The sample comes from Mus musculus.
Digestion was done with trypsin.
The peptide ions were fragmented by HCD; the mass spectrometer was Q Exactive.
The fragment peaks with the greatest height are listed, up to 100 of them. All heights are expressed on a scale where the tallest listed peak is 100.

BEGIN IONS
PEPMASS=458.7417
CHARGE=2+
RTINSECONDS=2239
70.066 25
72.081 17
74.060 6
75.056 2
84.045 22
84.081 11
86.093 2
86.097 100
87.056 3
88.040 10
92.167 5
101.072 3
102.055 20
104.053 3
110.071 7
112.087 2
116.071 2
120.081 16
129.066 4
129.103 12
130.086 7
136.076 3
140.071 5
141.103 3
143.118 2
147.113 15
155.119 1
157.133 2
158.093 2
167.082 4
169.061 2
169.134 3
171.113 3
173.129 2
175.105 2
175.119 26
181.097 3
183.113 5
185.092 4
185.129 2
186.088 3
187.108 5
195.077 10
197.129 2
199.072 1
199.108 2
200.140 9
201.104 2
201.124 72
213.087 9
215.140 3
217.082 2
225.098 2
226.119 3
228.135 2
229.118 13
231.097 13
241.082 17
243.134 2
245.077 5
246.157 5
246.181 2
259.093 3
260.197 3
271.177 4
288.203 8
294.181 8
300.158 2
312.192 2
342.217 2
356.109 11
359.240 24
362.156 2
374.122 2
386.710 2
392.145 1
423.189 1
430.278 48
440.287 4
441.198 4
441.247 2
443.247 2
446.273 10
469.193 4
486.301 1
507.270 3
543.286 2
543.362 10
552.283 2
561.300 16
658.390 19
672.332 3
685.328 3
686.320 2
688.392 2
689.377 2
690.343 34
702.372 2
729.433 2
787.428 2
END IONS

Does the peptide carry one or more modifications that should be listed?
No modification to report.

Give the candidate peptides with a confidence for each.
EEDLAALR 99%

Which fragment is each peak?
imm E-H2O (84.045) | imm L/I (86.097) | imm D (88.040) | a1 (102.055) | imm R-NH3 (112.087) | y1-NH3 (158.093) | y1 (175.119) | a2 (231.097) | b2-H2O (241.082) | b2 (259.093) | y2-NH3 (271.177) | y2 (288.203) | int(DLA) (300.158) | y3-NH3 (342.217) | b3-H2O (356.109) | y3 (359.240) | b3 (374.122) | y4 (430.278) | b4-H2O (469.193) | y5 (543.362) | y6 (658.390) | y7 (787.428)

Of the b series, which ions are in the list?
b2 and b3.

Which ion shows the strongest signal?
The peak at m/z 86.097 belongs to imm L/I, i.e. the immonium ion of leucine or isoleucine.

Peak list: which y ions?
y1, y2, y3, y4, y5, y6 and y7.